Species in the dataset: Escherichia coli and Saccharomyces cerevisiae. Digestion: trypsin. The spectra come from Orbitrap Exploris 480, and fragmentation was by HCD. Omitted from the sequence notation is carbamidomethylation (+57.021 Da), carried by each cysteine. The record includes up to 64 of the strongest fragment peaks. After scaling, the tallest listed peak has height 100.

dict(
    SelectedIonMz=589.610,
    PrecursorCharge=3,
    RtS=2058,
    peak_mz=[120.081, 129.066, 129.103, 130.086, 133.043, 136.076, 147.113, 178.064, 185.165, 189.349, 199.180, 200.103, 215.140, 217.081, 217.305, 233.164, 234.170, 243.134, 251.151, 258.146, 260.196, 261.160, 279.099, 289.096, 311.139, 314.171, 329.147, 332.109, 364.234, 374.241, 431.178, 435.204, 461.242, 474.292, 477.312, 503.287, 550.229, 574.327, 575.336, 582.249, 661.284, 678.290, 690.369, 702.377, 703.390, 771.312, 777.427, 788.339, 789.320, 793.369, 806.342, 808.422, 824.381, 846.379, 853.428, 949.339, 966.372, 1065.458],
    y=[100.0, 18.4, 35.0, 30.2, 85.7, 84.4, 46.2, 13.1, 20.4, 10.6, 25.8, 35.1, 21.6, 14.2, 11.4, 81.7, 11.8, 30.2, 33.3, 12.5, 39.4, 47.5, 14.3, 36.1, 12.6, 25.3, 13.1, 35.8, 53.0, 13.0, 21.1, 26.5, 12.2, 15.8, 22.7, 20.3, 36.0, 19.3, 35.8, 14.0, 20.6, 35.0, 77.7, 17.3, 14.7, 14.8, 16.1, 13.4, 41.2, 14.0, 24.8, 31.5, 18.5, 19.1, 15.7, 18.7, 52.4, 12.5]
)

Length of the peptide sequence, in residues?
Peptide length = 14 residues.

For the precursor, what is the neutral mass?
(m/z − 1.00728) × 3 = 1765.808 Da.

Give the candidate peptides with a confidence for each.
1. FLLEAQVCQQDCQK: 99%

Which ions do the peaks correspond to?
120.081 = immonium F | 133.043 = immonium C(cam) | 233.164 = a2 | 966.372 = y7 | 261.160 = b2 | 147.113 = y1 | 789.320 = y6-NH3 | 550.229 = y4 | 129.103 = y1-H2O | 678.290 = y5 | 130.086 = y1-NH3 | 435.204 = y3 | 314.171 = LEA internal | 806.342 = y6 | 503.287 = b4 | 574.327 = b5 | 949.339 = y7-NH3 | 702.377 = b6 | 788.339 = y6-H2O | 329.147 = EAQ internal | 374.241 = b3 | 258.146 = y2-NH3 | 1065.458 = y8 | 234.170 = a2 M+1

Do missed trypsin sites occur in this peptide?
No missed sites.

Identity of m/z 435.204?
m/z 435.204 corresponds to y3, i.e. the last 3 residues (CQK), charge 1+.

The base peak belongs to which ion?
mz=120.081; ion=immonium F; description=the immonium ion of phenylalanine

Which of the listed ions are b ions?
b2, b3, b4, b5 and b6.